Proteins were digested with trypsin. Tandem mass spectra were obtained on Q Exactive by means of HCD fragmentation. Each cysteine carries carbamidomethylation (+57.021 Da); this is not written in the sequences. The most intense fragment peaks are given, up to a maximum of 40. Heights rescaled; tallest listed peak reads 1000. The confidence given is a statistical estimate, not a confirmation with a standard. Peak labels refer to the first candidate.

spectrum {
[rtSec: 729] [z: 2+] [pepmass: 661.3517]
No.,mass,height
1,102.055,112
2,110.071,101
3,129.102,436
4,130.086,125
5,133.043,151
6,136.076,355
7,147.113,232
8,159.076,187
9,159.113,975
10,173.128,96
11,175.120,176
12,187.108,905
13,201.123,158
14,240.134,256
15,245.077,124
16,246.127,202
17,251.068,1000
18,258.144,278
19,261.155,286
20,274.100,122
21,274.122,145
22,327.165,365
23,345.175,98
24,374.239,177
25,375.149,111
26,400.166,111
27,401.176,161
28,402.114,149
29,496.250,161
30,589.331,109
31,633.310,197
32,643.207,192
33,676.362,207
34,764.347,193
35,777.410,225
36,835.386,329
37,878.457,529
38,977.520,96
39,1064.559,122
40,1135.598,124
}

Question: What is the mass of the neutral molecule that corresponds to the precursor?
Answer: It comes to 1320.689 Da, via (m/z − 1.00728) × 2.

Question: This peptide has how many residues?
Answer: The peptide has 15 residues.

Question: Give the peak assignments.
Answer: {"y1-H2O": 129.102, "y1-NH3": 130.086, "y1": 147.113, "int AS": 159.076, "a2": 159.113, "int VT-CO": 173.128, "b2": 187.108, "int VT": 201.123, "b3-H2O": 240.134, "b3": 258.144, "y3": 261.155, "b4-H2O": 327.165, "b4": 345.175, "y4": 374.239, "y7": 589.331, "y8": 676.362, "y9": 777.410, "y10": 878.457, "y11": 977.520, "y12": 1064.559, "y13": 1135.598}

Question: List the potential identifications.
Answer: SVASVTTSSGAIGGK, almost certain